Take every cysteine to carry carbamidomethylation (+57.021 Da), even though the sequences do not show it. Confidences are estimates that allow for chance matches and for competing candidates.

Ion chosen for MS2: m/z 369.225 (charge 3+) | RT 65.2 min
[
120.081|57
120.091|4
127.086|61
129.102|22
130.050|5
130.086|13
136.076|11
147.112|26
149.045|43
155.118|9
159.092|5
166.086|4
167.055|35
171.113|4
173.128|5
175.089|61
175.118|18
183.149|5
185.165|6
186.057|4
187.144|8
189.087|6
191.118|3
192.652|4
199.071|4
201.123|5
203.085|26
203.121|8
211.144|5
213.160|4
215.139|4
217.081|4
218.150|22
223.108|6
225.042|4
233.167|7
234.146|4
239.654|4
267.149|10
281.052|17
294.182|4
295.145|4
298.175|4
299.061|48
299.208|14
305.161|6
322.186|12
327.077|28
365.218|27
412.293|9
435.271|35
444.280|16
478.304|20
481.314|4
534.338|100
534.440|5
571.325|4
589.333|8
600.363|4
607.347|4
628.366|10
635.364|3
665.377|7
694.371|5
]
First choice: KVAISELFAK (0.99)
Modifications: none; Calculated mass: 1104.6543 Da; Explained intensity: 27%; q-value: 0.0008; Precursor neutral mass: 1104.653 Da; Cleavage: one end was not made by the enzyme; Residues the ladder does not order: K1-A3
Annotated peaks:
  120.081 imm F
  129.102 y(1)-H2O
  130.086 y(1)-NH3
  147.112 y(1)
  201.123 y(2)-NH3
  211.144 b(2)-NH3
  218.150 y(2)
  239.654 y(4)²⁺
  299.208 b(3)
  365.218 y(3)
  412.293 b(4)
  478.304 y(4)
  481.314 b(5)-H2O
  589.333 y(5)-H2O
  607.347 y(5)
  628.366 b(6)
  694.371 y(6)

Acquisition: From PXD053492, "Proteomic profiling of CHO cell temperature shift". Sample source (organism): Cricetulus griseus. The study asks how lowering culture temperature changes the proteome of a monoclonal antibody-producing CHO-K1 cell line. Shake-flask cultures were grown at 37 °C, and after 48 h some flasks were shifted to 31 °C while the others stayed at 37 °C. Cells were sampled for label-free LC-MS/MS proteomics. Sample details: strain: CHO-K1 (monoclonal antibody producing); material: cells; medium: SFM-II; treatment: temperature shift to 31 °C. Digestion: trypsin. The fragmentation method was HCD, and the measurements were made on Orbitrap Eclipse.